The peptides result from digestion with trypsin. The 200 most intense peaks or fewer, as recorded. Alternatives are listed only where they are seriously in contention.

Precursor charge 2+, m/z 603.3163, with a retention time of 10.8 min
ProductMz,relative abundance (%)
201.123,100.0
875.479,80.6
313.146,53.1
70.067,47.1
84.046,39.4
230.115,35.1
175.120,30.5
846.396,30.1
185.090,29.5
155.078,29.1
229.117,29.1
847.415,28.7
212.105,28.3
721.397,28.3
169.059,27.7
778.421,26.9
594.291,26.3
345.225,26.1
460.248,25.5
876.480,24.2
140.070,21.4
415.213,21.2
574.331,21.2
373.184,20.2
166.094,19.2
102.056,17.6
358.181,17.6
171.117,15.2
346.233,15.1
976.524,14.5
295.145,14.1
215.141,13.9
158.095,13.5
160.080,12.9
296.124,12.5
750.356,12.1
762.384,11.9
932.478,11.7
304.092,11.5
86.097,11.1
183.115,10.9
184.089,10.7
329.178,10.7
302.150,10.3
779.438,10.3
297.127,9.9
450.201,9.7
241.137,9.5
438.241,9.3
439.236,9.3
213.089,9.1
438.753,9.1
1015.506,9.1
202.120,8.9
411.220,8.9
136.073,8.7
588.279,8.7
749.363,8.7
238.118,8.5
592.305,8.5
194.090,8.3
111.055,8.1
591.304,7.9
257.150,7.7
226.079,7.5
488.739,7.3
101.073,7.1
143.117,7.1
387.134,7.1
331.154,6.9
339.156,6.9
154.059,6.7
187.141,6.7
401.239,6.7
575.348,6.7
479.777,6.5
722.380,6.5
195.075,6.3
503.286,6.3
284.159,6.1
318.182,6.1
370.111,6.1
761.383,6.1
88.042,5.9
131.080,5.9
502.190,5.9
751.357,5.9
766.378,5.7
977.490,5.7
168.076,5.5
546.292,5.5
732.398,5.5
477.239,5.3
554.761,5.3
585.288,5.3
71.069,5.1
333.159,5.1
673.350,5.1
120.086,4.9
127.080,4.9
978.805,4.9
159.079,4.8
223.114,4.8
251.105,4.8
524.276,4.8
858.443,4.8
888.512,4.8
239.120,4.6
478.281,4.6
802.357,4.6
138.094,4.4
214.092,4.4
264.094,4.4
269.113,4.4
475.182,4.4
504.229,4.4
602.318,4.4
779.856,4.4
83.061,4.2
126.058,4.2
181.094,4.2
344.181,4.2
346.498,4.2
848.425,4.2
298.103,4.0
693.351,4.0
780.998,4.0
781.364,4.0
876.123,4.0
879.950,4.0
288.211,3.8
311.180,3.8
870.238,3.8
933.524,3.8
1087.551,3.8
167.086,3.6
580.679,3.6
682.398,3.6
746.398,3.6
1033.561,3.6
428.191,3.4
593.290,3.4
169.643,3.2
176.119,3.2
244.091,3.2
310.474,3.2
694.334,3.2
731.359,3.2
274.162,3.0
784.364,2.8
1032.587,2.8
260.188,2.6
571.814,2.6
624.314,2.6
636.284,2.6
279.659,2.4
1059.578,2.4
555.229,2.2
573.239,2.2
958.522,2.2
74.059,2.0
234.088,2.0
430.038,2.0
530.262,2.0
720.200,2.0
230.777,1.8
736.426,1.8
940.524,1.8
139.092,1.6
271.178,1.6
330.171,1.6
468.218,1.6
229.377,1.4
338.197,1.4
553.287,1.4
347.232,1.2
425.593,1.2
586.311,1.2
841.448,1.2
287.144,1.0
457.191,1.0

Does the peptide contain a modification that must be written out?
No modification to report.

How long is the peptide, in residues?
Number of residues: 11.

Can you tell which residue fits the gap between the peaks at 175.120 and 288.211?
The observed gap, 113.091, agrees with the residue mass of leucine or isoleucine (L/I), 113.084.

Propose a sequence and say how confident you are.
QTTPGFANTLR (very high)

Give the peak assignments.
P immonium 70.067, P immonium isotope 71.069, T immonium 74.059, Q-NH3 immonium 84.046, L/I immonium 86.097, a1 101.073, y1-NH3 158.095, y1 175.120, a2 202.120, b2-H2O 212.105, b2-NH3 213.089, b2 230.115, y2-NH3 271.178, y2 288.211, int. PGF 302.150, b3-H2O 313.146, int. NTL 329.178, int. FAN 333.159, int. PGFA 373.184, y8++ 438.241, b5-NH3 468.218, y4 503.286, y5 574.331, int. PGFANT 588.279, y6 721.397, y7-NH3 761.383, y7 778.421, y8-NH3 858.443, y8 875.479, y8 isotope 876.480, y9-H2O 958.522, y9 976.524, y10-H2O 1059.578

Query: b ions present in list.
b2.